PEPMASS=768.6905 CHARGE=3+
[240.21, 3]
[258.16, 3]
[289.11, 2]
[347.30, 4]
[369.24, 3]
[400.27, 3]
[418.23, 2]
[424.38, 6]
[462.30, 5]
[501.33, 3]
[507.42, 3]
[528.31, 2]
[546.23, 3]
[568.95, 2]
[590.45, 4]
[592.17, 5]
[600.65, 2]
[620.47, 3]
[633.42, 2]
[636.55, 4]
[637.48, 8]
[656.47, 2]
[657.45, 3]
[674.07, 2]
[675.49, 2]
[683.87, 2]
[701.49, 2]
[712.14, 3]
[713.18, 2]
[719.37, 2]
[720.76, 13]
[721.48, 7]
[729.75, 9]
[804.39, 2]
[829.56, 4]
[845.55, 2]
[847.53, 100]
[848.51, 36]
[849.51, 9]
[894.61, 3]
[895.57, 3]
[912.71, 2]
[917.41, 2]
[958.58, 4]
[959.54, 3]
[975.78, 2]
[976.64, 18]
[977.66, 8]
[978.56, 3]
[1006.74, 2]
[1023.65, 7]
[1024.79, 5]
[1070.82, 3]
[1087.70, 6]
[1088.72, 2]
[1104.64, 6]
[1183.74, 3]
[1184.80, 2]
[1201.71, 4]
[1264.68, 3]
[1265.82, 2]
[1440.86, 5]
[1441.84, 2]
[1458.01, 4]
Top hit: QKVGQLEEQC(cam)QEPC(cam)QDTVK
Conf.: near certain
Mods: carbamidomethylation on C10 and carbamidomethylation on C14
Error: -1.1 ppm
Matched intensity: 63%
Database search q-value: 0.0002
Observed mass: 2303.050 Da
Annotated peaks:
[240.21, 3] b2-NH3
[258.16, 3] unassigned
[289.11, 2] unassigned
[347.30, 4] y3
[369.24, 3] unassigned
[400.27, 3] unassigned
[418.23, 2] unassigned
[424.38, 6] y7++
[462.30, 5] y4
[501.33, 3] unassigned
[507.42, 3] unassigned
[528.31, 2] unassigned
[546.23, 3] unassigned
[568.95, 2] unassigned
[590.45, 4] y5
[592.17, 5] unassigned
[600.65, 2] unassigned
[620.47, 3] unassigned
[633.42, 2] unassigned
[636.55, 4] b6-H2O
[637.48, 8] b6-NH3
[656.47, 2] unassigned
[657.45, 3] unassigned
[674.07, 2] unassigned
[675.49, 2] unassigned
[683.87, 2] unassigned
[701.49, 2] unassigned
[712.14, 3] unassigned
[713.18, 2] unassigned
[719.37, 2] unassigned
[720.76, 13] unassigned
[721.48, 7] unassigned
[729.75, 9] b12++
[804.39, 2] unassigned
[829.56, 4] y7-H2O
[845.55, 2] unassigned
[847.53, 100] y7
[848.51, 36] y7 isotope
[849.51, 9] unassigned
[894.61, 3] b8-H2O
[895.57, 3] b8-NH3
[912.71, 2] b8
[917.41, 2] unassigned
[958.58, 4] y8-H2O
[959.54, 3] unassigned
[975.78, 2] unassigned
[976.64, 18] y8
[977.66, 8] y8 isotope
[978.56, 3] unassigned
[1006.74, 2] unassigned
[1023.65, 7] b9-NH3
[1024.79, 5] unassigned
[1070.82, 3] unassigned
[1087.70, 6] unassigned
[1088.72, 2] unassigned
[1104.64, 6] y9
[1183.74, 3] unassigned
[1184.80, 2] unassigned
[1201.71, 4] unassigned
[1264.68, 3] y10
[1265.82, 2] y10 isotope
[1440.86, 5] unassigned
[1441.84, 2] unassigned
[1458.01, 4] unassigned

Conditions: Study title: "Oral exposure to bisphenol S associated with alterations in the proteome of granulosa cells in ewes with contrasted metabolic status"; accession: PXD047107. Organism: Ovis aries. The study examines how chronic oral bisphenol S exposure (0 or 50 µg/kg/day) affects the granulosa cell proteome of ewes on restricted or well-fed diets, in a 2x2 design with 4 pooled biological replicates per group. Experimental condition: strain: Ile-de-France; material: granulosa cells from preovulatory follicles; fraction: gel band 1. Digestion was done with trypsin. Run on LTQ Orbitrap Velos. Fragment tolerance: 0.5 m/z.